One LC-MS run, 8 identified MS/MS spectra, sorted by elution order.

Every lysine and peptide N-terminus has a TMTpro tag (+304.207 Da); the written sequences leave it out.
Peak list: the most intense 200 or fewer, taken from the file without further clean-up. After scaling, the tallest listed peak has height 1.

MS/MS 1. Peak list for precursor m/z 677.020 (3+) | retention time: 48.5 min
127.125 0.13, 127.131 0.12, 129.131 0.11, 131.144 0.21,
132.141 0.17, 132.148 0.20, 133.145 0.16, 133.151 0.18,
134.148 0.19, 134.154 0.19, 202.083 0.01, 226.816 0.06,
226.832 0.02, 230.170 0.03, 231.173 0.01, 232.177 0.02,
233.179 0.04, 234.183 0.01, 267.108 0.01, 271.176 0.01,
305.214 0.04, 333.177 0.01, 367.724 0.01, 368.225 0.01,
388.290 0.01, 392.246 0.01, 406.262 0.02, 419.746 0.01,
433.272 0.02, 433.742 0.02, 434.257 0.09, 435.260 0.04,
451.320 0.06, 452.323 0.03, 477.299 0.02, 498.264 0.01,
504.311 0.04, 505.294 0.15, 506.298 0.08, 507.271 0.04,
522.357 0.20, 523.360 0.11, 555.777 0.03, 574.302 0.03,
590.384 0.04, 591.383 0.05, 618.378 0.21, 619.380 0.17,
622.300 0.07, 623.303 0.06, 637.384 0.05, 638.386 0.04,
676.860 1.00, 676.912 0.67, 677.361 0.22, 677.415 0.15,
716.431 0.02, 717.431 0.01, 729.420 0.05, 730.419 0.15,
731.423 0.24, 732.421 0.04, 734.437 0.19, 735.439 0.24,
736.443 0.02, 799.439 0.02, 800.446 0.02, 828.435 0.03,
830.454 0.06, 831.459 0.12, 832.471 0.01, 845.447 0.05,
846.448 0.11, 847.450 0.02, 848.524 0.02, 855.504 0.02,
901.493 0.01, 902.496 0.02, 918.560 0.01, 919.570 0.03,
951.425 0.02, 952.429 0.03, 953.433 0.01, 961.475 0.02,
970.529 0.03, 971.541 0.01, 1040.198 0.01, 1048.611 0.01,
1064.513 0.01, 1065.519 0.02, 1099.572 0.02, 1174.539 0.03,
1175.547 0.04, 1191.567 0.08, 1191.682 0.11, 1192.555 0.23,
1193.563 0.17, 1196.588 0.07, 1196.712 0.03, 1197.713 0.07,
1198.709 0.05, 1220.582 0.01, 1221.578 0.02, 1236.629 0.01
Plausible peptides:
* QAPQHEDALM[+15.9949]TLAQR (90%)
PTMs: oxidation on M10
Stretches of unproven order: P3-Q4, A8-R15
Ions assigned:
ion	m/z
reporter	127.13
reporter	127.13
reporter	129.13
reporter	131.14
reporter	132.14
reporter	132.15
reporter	133.15
reporter	133.15
reporter	134.15
reporter	134.15
whole tag	305.21
b1+	433.27
b5++	433.74
b6++	498.26
b2+	504.31
b7++	555.78
b4+	729.42
y7-H2O+	830.45
y8-CH4SO+	855.50
y8-H2O+	901.49
y9-CH4SO+	970.53
y9-CH4SO+ isotope	971.54
y10-CH4SO+	1099.57
y11-CH4SO+	1236.63

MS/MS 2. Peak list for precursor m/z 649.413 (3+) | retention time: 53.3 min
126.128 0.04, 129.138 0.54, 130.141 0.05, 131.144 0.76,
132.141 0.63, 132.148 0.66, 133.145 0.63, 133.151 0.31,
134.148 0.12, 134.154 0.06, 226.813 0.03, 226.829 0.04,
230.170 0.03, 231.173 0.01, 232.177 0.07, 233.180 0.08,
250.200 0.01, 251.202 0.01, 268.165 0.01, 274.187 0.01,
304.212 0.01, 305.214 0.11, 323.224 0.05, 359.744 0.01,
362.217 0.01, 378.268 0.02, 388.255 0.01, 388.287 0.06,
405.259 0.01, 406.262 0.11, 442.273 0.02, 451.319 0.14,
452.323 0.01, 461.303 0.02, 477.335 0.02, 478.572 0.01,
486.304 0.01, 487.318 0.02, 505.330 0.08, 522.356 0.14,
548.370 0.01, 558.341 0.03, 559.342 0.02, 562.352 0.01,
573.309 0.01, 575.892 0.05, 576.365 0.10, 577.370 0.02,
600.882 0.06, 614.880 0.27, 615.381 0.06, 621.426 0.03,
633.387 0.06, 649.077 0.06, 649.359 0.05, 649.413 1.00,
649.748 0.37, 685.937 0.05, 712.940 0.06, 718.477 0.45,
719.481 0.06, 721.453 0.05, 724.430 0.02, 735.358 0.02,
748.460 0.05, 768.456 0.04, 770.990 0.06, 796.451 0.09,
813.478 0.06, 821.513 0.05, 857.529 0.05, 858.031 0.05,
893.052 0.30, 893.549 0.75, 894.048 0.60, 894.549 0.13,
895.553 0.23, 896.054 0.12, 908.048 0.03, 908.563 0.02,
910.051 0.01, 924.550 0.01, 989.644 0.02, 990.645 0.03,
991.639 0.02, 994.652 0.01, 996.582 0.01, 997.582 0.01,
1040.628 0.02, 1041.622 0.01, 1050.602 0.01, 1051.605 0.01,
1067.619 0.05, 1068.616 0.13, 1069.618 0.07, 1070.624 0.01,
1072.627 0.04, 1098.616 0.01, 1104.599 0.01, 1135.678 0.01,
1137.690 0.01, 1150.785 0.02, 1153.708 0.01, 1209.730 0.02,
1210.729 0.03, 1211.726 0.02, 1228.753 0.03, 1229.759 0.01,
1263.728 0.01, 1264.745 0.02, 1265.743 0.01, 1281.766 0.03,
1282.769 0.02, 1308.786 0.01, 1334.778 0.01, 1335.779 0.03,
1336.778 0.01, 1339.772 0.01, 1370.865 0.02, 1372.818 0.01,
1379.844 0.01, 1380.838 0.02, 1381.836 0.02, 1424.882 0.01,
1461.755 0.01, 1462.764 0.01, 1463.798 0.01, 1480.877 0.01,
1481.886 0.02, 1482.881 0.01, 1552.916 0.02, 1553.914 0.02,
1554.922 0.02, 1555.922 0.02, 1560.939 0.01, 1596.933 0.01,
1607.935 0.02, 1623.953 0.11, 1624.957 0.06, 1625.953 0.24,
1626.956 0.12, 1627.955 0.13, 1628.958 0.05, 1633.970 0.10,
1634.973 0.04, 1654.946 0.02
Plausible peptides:
* TVAGYKPVAK (99%)
PTMs: only the fixed ones
Stretches of unproven order: none
Ions assigned:
ion	m/z
reporter	126.13
reporter	129.14
reporter	130.14
reporter	131.14
reporter	132.14
reporter	132.15
reporter	133.15
reporter	133.15
reporter	134.15
reporter	134.15
internal PVA	268.17
whole tag	305.21
y4++	359.74
a1+	378.27
b1+	406.26
y1+	451.32
y1+ isotope	452.32
a2+	477.34
b2-H2O+	487.32
b2+	505.33
y2+	522.36
a3+	548.37
y5++	575.89
b3+	576.37
b3+ isotope	577.37
b6++	614.88
b6++ isotope	615.38
y3+	621.43
b4+	633.39
p+++	649.41
p+++ isotope	649.75
y7++	685.94
b8++	712.94
y4+	718.48
y4+ isotope	719.48
y8++	721.45
internal AGYK	724.43
b9++	748.46
a5+	768.46
y9++	770.99
b5+	796.45
y5+	1150.79
b6+	1228.75
b6+ isotope	1229.76
b7-NH3+	1308.79
y7+	1370.87
b8+	1424.88

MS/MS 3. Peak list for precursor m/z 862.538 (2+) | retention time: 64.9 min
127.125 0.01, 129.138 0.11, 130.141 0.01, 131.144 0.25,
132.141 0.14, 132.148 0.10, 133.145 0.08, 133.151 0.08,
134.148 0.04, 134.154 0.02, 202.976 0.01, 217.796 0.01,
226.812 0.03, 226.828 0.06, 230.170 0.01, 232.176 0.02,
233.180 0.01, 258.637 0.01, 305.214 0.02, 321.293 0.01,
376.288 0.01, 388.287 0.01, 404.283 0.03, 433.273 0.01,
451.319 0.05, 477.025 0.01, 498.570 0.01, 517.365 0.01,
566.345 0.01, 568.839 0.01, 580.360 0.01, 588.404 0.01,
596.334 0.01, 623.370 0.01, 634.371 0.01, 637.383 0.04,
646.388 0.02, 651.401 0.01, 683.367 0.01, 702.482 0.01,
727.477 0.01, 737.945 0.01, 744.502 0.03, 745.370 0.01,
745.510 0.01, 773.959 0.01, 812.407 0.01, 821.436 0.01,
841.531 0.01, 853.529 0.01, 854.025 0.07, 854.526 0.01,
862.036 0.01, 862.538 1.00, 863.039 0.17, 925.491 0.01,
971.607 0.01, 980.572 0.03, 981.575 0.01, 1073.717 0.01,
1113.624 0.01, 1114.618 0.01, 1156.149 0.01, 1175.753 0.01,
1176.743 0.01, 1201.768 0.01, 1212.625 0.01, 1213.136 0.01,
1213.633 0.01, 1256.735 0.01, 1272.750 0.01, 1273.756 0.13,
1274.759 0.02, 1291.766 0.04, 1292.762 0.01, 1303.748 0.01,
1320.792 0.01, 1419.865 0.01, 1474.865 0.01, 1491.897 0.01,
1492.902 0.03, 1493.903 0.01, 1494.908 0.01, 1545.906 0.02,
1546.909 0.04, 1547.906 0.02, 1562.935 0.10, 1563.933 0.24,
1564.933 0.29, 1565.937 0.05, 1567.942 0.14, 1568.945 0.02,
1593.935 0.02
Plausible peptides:
* VIARPFIGDK (99%)
PTMs: only the fixed ones
Stretches of unproven order: P5-I7
Ions assigned:
ion	m/z
reporter	127.13
reporter	129.14
reporter	130.14
reporter	131.14
reporter	132.14
reporter	132.15
reporter	133.15
reporter	133.15
reporter	134.15
reporter	134.15
whole tag	305.21
a1+	376.29
b1+	404.28
y1+	451.32
b2+	517.37
y2+	566.35
y7++	568.84
b3+	588.40
y3+	623.37
b9++	637.38
b4-NH3+	727.48
b4+	744.50
b4+ isotope	745.51
p-H2O++	853.53
p-NH3++	854.03
p-NH3++ isotope	854.53
p++	862.54
p++ isotope	863.04
b6-NH3+	971.61
y6+	980.57
y6+ isotope	981.58
b9-NH3+	1256.74
b9+	1273.76
b9+ isotope	1274.76
y9+	1320.79

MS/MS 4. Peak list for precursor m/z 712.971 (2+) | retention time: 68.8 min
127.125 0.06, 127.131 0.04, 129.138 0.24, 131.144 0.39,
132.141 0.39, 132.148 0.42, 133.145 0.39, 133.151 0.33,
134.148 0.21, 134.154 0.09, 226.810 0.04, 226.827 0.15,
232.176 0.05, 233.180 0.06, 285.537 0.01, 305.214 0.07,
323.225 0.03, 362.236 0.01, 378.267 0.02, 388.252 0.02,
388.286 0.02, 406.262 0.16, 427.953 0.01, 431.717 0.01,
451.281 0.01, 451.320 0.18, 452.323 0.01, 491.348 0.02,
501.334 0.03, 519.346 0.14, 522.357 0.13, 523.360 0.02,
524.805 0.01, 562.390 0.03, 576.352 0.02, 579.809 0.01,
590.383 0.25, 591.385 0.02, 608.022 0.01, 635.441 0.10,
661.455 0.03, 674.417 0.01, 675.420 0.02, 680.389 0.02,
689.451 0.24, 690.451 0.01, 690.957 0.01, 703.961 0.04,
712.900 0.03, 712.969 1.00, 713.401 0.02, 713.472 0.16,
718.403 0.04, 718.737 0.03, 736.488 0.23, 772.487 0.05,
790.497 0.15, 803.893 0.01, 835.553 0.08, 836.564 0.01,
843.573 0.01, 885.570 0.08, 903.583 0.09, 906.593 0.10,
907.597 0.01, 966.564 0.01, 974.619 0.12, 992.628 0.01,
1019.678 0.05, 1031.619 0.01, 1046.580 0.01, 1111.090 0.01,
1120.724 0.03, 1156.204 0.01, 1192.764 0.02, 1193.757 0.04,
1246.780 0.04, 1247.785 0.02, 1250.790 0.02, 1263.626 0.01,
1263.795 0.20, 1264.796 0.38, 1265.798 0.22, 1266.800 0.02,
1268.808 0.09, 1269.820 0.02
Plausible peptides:
* TLAVTLAK (99%)
PTMs: only the fixed ones
Stretches of unproven order: none
Ions assigned:
ion	m/z
reporter	127.13
reporter	127.13
reporter	129.14
reporter	131.14
reporter	132.14
reporter	132.15
reporter	133.15
reporter	133.15
reporter	134.15
reporter	134.15
whole tag	305.21
a1+	378.27
b1+	406.26
y1+	451.32
y1+ isotope	452.32
a2+	491.35
b2-H2O+	501.33
b2+	519.35
y2+	522.36
y2+ isotope	523.36
a3+	562.39
b3+	590.38
b3+ isotope	591.39
y3+	635.44
a4+	661.46
b4+	689.45
b4+ isotope	690.45
p-H2O++	703.96
p++	712.97
p++ isotope	713.47
y4+	736.49
b5-H2O+	772.49
b5+	790.50
y5+	835.55
y5+ isotope	836.56
b6-H2O+	885.57
b6+	903.58
y6+	906.59
y6+ isotope	907.60
b7+	974.62
y7+	1019.68

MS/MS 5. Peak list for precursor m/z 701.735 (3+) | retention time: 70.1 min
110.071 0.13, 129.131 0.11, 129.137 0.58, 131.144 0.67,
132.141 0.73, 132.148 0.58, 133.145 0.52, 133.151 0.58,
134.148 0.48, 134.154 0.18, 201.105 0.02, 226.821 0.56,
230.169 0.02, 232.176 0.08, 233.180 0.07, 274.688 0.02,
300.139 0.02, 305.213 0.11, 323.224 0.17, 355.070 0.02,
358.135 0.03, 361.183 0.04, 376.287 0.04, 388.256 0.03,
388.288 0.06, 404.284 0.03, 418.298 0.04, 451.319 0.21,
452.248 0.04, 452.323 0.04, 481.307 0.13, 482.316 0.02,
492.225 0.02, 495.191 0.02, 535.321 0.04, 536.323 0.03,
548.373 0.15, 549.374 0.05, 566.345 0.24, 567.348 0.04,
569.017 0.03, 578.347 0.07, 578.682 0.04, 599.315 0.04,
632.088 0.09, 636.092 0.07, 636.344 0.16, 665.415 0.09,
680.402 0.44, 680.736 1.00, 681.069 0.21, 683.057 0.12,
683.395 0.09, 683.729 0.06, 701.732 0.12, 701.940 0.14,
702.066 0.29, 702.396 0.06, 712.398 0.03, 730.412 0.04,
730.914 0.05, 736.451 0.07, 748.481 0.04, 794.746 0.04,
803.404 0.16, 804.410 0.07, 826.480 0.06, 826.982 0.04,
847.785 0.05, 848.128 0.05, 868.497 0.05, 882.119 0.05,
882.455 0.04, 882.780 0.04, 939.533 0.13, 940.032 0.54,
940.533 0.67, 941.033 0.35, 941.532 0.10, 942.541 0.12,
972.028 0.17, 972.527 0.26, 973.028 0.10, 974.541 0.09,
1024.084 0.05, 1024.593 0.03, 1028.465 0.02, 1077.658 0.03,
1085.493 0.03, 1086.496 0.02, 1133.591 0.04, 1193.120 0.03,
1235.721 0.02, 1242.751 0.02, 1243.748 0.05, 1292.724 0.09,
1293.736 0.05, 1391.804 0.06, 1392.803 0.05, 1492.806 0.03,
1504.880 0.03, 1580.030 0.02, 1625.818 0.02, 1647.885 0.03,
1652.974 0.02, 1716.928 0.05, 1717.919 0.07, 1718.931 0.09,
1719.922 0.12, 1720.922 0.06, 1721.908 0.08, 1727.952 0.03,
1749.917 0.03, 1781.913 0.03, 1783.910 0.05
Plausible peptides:
* M[+15.9949]FIVGKPTIMGER (90%)
PTMs: oxidation on M1
Stretches of unproven order: P7-I9, G11-R13
Ions assigned:
ion	m/z
reporter	129.13
reporter	129.14
reporter	131.14
reporter	132.14
reporter	132.15
reporter	133.15
reporter	133.15
reporter	134.15
reporter	134.15
whole tag	305.21
y3+	361.18
b1+	452.25
y4+	492.23
b2-CH4SO+	535.32
b2-CH4SO+ isotope	536.32
b2+	599.32
p-CH4SO+++	680.40
p-CH4SO+++ isotope	680.74
p-CH4SO+++ 2nd isotope	681.07
p+++	701.73
p+++ isotope	702.07
p+++ 2nd isotope	702.40
b3+	712.40
y7+	803.40
y7+ isotope	804.41
y12++	826.48
y12++ isotope	826.98
b5+	868.50
y8+	1235.72
y9+	1292.72
y9+ isotope	1293.74
y10+	1391.80
y10+ isotope	1392.80
y11+	1504.88

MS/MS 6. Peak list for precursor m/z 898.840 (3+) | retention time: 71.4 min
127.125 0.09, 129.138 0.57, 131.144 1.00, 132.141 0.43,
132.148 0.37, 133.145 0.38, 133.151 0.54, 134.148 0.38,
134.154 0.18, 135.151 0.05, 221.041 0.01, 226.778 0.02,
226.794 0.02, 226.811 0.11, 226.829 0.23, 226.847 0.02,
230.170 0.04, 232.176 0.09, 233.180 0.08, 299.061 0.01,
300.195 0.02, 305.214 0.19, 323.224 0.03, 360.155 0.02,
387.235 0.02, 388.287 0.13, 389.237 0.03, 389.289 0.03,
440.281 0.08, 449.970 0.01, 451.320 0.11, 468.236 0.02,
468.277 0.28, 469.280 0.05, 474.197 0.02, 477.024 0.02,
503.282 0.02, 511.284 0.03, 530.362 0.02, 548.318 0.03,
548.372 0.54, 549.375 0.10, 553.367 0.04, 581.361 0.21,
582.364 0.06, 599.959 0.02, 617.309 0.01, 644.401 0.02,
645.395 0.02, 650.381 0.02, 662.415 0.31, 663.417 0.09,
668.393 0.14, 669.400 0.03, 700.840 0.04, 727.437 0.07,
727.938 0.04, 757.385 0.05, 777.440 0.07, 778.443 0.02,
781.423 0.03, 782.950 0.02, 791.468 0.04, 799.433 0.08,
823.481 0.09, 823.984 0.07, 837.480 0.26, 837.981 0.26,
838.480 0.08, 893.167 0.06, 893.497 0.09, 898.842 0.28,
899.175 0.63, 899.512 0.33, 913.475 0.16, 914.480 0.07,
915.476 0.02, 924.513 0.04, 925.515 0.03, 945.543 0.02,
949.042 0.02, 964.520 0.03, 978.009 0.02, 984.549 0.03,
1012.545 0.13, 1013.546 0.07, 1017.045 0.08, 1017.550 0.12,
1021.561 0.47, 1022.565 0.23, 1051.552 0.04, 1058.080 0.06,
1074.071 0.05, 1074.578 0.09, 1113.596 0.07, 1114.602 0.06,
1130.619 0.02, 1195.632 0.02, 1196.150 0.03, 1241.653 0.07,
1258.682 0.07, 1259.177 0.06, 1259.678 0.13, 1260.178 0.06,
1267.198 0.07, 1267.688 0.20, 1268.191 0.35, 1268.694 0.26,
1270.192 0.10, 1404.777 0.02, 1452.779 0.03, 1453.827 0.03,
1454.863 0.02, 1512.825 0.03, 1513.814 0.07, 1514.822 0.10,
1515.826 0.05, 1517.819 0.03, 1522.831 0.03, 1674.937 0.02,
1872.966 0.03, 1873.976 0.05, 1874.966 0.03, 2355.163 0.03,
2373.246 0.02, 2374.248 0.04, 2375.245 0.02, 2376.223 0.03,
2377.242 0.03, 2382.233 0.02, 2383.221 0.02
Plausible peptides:
* YISMNVTQKPFDNPK (99%)
PTMs: only the fixed ones
Stretches of unproven order: none
Ions assigned:
ion	m/z
reporter	127.13
reporter	129.14
reporter	131.14
reporter	132.14
reporter	132.15
reporter	133.15
reporter	133.15
reporter	134.15
reporter	134.15
reporter	135.15
whole tag	305.21
internal PFD	360.16
a1+	440.28
y1+	451.32
b1+	468.28
b1+ isotope	469.28
internal PFDN	474.20
y6++	511.28
y2-H2O+	530.36
y2+	548.37
y2+ isotope	549.38
a2+	553.37
b2+	581.36
b2+ isotope	582.36
y3-H2O+	644.40
b3-H2O+	650.38
y3+	662.42
y3+ isotope	663.42
b3+	668.39
b3+ isotope	669.40
y7++	727.44
y7++ isotope	727.94
y4+	777.44
y4+ isotope	778.44
b4-H2O+	781.42
y8-NH3++	782.95
y8++	791.47
b4+	799.43
b9++	837.48
b9++ isotope	837.98
b9++ 2nd isotope	838.48
p-NH3+++	893.17
p-NH3+++ isotope	893.50
p+++	898.84
p+++ isotope	899.18
p+++ 2nd isotope	899.51
b5+	913.48
b5+ isotope	914.48
b5+ 2nd isotope	915.48
y5+	924.51
y5+ isotope	925.52
a6+	984.55
b6+	1012.55
b6+ isotope	1013.55
b12++	1017.05
b12++ isotope	1017.55
y6+	1021.56
y6+ isotope	1022.57
b13++	1074.07
b13++ isotope	1074.58
b7+	1113.60
b7+ isotope	1114.60
b8+	1241.65

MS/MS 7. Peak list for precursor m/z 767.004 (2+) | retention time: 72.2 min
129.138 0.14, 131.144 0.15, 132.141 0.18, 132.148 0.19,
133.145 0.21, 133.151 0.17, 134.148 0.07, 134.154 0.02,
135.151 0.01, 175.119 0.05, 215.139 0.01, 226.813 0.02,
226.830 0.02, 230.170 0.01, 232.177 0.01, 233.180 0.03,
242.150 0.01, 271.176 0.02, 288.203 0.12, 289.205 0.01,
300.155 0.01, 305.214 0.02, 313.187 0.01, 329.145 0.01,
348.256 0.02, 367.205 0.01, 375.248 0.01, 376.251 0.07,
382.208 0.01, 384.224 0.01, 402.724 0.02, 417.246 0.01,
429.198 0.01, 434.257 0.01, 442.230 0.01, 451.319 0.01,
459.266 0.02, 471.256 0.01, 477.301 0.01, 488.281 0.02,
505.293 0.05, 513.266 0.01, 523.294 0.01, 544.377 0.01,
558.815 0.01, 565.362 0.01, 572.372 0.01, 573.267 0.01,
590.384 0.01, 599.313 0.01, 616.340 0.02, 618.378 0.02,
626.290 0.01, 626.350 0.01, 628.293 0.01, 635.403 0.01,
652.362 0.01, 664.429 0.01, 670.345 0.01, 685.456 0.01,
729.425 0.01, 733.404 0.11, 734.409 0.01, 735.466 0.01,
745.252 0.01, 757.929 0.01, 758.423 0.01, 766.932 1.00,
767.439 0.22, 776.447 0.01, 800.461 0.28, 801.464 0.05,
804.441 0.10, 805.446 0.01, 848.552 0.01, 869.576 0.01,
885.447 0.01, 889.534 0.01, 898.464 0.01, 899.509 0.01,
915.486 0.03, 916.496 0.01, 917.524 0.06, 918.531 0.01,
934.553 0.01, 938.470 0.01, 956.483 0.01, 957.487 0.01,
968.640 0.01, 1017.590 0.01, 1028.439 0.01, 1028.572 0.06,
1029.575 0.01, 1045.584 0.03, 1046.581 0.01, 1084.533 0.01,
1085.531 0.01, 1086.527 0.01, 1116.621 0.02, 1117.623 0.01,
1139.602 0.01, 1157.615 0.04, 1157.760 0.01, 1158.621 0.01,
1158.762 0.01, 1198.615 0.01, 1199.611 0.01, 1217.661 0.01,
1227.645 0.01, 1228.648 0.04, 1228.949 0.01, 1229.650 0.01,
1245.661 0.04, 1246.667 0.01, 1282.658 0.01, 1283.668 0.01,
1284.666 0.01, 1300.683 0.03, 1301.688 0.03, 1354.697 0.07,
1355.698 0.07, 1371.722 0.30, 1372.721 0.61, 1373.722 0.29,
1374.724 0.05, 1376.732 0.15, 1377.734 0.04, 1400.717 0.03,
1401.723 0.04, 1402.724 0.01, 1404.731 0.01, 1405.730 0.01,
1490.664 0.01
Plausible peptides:
* APVILAVNK (90%)
PTMs: only the fixed ones
Stretches of unproven order: P2-V3
Ions assigned:
ion	m/z
reporter	129.14
reporter	131.14
reporter	132.14
reporter	132.15
reporter	133.15
reporter	133.15
reporter	134.15
reporter	134.15
reporter	135.15
whole tag	305.21
a1+	348.26
b1+	376.25
y1+	451.32
a3+	544.38
y2+	565.36
b3+	572.37
y3+	664.43
b4+	685.46
y4+	735.47
y5+	848.55
b6+	869.58
b7+	968.64
y8+	1157.76
y8+ isotope	1158.76
Further peaks fit a co-eluting peptide: AELDALQAEIR [z=2] - y1+ 175.12, y2+ 288.20, y3+ 417.25, y4+ 488.28, b2+ 505.29, y5+ 616.34, b3+ 618.38, y6+ 729.43, b4+ 733.40, y7+ 800.46, b5+ 804.44, y8+ 915.49, b6+ 917.52, y9+ 1028.57, b7+ 1045.58, b8+ 1116.62, y10+ 1157.62, b9+ 1245.66

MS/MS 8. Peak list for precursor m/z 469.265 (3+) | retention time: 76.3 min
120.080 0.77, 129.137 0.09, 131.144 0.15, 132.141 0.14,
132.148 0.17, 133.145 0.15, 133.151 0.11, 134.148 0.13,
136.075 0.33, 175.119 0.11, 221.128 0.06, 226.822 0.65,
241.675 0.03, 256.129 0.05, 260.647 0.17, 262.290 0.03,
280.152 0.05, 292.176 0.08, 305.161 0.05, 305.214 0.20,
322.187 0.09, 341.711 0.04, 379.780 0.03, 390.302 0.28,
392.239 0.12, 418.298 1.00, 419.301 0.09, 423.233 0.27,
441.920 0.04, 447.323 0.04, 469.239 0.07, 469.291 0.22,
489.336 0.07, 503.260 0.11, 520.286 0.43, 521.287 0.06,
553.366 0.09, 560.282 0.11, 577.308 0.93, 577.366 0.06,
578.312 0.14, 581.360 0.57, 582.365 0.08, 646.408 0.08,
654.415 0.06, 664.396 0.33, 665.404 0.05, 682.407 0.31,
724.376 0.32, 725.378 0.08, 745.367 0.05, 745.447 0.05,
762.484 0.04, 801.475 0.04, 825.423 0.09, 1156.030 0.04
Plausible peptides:
* IYTFGPTFR (99%)
PTMs: only the fixed ones
Stretches of unproven order: none
Ions assigned:
ion	m/z
imm. F	120.08
reporter	129.14
reporter	131.14
reporter	132.14
reporter	132.15
reporter	133.15
reporter	133.15
reporter	134.15
imm. Y	136.08
y1+	175.12
internal GPT	256.13
y4++	260.65
y5-H2O++	280.15
y2-NH3+	305.16
whole tag	305.21
y2+	322.19
a1+	390.30
b1+	418.30
b1+ isotope	419.30
y3+	423.23
y4-NH3+	503.26
y4+	520.29
y4+ isotope	521.29
a2+	553.37
y5-NH3+	560.28
y5+	577.31
y5+ isotope	578.31
b2+	581.36
b2+ isotope	582.37
a3+	654.42
b3-H2O+	664.40
b3-H2O+ isotope	665.40
b3+	682.41
y6+	724.38
y6+ isotope	725.38
y7+	825.42

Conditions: Protease for the digest: trypsin. Mass spectrometer used: Orbitrap Fusion Lumos.